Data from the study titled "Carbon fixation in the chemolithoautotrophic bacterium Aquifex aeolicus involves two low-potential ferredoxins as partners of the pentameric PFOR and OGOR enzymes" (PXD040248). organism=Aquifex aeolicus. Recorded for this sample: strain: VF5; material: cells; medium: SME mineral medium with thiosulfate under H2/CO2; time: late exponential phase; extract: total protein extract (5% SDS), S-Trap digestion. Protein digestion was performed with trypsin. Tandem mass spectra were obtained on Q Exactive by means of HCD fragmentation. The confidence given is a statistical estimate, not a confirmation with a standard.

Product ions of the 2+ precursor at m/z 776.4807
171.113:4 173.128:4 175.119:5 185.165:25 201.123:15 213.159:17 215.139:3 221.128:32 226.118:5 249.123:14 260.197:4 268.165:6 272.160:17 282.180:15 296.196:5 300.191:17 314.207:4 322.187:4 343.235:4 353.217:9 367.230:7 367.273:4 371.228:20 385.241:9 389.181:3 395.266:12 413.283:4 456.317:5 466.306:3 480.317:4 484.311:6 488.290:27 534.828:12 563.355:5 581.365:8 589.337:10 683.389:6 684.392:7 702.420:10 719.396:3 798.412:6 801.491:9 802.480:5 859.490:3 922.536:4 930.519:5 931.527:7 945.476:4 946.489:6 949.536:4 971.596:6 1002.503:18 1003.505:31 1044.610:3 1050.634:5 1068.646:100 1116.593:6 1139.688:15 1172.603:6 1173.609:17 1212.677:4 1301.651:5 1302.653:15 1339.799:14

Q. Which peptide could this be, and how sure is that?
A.
1. VISLAPGLVLTPMLK: confident, 99%

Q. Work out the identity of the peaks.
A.
171.11 int(GL)
173.13 int(IS-CO)
185.17 a2
201.12 int(IS)
213.16 b2
215.14 int(LT)
226.12 int(APG)
260.20 y2
268.17 int(PGL)
272.16 int(SLA)
282.18 b3-H2O
296.20 int(ISL-H2O)
300.19 b3
314.21 int(ISL)
385.24 int(ISLA)
395.27 b4-H2O
456.32 a5
466.31 b5-H2O
480.32 int(PGLVL)
484.31 b5
488.29 y4
534.83 y10^2+
563.36 b6-H2O
581.37 b6
589.34 y5
702.42 y6
801.49 y7
971.60 y9
1050.63 y10-H2O
1068.65 y10
1139.69 y11
1339.80 y13
Looks chimeric with: TFEGLGFDYVVFR, 2+, precursor 775.39. Ions: y1 175.12, b2 249.12, y2 322.19, y5 683.39, y6 798.41, y7 945.48, y8 1002.50, y10 1172.60, y11 1301.65